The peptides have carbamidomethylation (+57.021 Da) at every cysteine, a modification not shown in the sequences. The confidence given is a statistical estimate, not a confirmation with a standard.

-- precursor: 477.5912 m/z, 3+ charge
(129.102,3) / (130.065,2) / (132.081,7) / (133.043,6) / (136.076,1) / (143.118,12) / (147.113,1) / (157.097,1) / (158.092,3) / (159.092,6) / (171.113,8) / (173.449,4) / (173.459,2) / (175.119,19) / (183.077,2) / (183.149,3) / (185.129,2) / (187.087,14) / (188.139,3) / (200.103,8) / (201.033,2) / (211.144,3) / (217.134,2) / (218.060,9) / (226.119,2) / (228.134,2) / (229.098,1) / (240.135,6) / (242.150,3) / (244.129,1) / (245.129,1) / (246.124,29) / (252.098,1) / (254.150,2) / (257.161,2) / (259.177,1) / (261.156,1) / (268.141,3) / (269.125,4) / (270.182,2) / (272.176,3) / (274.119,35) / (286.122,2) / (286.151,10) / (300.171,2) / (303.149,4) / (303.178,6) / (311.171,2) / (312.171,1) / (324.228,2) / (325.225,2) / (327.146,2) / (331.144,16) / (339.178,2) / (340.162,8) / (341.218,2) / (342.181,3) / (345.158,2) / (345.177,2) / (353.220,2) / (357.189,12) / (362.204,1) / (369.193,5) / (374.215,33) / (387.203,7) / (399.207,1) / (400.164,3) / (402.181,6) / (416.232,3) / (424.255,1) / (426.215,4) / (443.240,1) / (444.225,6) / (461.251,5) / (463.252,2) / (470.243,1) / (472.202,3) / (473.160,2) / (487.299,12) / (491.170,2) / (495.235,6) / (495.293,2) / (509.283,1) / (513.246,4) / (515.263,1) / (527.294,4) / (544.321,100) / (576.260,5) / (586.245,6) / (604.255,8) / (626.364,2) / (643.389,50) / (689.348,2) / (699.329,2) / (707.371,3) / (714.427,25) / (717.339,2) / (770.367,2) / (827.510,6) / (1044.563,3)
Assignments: y1 +R at 175.119; y2 +Q at 303.178; y3 +A at 374.215; y4 +I at 487.299; y5 +G at 544.321; y6 +V at 643.389; y7 +A at 714.427; y8 +I at 827.510; y10 +GC at 1044.563; b2 +SW at 274.119; b3 +I at 387.203; b4 +G at 444.225; b5 +C at 604.255; b6 +I at 717.339; y1-NH3 at 158.092; y2-NH3 at 286.151; y3-NH3 at 357.189; y5-NH3 at 527.294; y6-NH3 at 626.364; b3-H2O at 369.193; b4-H2O at 426.215; b5-H2O at 586.245; b6-H2O at 699.329; b7-H2O at 770.367; a2 at 246.124; a4 at 416.232; a5 at 576.260; a6 at 689.348; internal VG-CO at 129.102; internal IG-CO at 143.118; internal VG at 157.097; internal IG at 171.113; internal IA at 185.129; internal AQ at 200.103; internal GC at 218.060; internal AVG at 228.134; internal GIA at 242.150; internal VGI at 270.182; internal WI-CO at 272.176; internal WI at 300.171; internal IGC at 331.144; internal IAVG at 341.218; internal CIA at 345.158; internal GCIA at 402.181; immonium C(cam) at 133.043; immonium W at 159.092
Rank 1: SWIGCIAVGIAQR, high, 99%
Modified residues: only the fixed ones
Chemical formula: C63H103N19O17S
Error: +1.2 ppm
Explained intensity: 77%
Bond coverage: 11 of 12
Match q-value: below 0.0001
Species: Fusobacterium nucleatum
Observed mass: 1429.752 Da

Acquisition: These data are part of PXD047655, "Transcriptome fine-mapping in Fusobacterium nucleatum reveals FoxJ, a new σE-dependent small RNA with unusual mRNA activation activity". The sample was sourced from Fusobacterium nucleatum subsp. nucleatum ATCC 23726. Experimental condition: strain: ATCC 23726; material: cells; genome: NZ_CP028109.1. Proteins were cut into peptides with trypsin. Fragment spectra were generated by HCD and measured on Orbitrap Fusion.